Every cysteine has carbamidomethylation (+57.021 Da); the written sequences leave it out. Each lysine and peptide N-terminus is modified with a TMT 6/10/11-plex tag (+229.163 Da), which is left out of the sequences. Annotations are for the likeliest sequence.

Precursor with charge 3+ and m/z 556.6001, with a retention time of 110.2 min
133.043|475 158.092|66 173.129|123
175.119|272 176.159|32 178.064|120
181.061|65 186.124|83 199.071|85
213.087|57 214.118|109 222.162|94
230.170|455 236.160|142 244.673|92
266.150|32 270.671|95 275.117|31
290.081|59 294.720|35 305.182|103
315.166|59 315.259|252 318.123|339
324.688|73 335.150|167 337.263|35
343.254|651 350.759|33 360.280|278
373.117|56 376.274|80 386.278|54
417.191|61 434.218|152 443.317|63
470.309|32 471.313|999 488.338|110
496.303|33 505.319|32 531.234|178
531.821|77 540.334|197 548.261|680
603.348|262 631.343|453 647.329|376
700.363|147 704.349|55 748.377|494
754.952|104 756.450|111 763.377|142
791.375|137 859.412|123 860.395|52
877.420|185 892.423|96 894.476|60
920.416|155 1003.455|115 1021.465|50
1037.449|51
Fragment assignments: 175.119 is y1 +R; 335.150 is y2 +C; 434.218 is y3 +V; 548.261 is y4 +N; 647.329 is y5 +V; 748.377 is y6 +T; 877.420 is y7 +E; 1037.449 is y8 +C; 343.254 is b1 +I; 471.313 is b2 +Q; 631.343 is b3 +C; 791.375 is b4 +C; 920.416 is b5 +E; 1021.465 is b6 +T; 158.092 is y1-17; 318.123 is y2-17; 417.191 is y3-17; 531.234 is y4-17; 859.412 is y7-18; 860.395 is y7-17; 1003.455 is b6-18; 315.259 is a1; 443.317 is a2; 603.348 is a3; 763.377 is a4; 892.423 is a5; 186.124 is int VN-28; 214.118 is int VN; 290.081 is int CE; 315.166 is int TVN; 133.043 is imm. C(cam); 230.170 is cleaved tag
Peptide call: IQCCETVNVCR [almost certain]
PTMs: only the fixed ones; Bond coverage: 10 of 10; Species: Homo sapiens; Neutral mass: 1666.778 Da; Order not shown by the fragments: none

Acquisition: The biological material was derived from Homo sapiens. The sample was digested using trypsin. The spectra come from Q Exactive, and fragmentation was by HCD.